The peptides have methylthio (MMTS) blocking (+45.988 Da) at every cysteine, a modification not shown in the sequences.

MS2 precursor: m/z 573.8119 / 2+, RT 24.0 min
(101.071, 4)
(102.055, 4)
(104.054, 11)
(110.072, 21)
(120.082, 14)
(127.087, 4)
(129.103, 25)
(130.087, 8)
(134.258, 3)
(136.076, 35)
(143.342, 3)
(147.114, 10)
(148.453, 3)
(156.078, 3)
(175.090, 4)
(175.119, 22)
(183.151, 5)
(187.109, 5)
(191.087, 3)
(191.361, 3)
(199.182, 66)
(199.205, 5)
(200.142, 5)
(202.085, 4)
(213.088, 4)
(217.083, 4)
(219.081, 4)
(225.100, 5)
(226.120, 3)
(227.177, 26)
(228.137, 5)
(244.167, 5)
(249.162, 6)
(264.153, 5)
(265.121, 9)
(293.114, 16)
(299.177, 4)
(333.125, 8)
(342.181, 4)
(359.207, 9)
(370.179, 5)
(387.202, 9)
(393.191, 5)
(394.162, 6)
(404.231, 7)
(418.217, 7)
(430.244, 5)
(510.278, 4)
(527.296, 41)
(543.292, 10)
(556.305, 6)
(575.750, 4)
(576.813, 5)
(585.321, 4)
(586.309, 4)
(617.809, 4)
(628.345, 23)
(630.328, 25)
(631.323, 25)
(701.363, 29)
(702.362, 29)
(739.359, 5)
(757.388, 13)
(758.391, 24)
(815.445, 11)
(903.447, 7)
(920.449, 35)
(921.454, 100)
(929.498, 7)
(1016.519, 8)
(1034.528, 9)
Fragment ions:
m/z 175.119: y1
m/z 359.207: y3
m/z 430.244: y4
m/z 527.296: y5
m/z 264.153: y5^2
m/z 628.345: y6
m/z 757.388: y7
m/z 920.449: y8
m/z 227.177: b2
m/z 342.181: y3-17
m/z 1016.519: y9-17
m/z 199.182: a2
m/z 394.162: YET internal
m/z 102.055: imm. E
m/z 136.076: imm. Y
Possible identities: {"IIYETPAPSR": "99%"}
Modifications: none
Molecular formula: C52H83N13O16
Precursor error: +1.0 ppm
Share of listed intensity explained: 35%
Bonds covered: 7 of 9
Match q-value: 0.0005
Taxon: Saccharomyces cerevisiae
Cleavage: one end was not made by the enzyme
Order not fixed by the main ion series: P8-S9

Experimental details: Organism of origin: Saccharomyces cerevisiae. Recorded for this sample: material: mitochondria; method: Orbitrap Exploris 480, DDA positive mode. Cleaved with trypsin.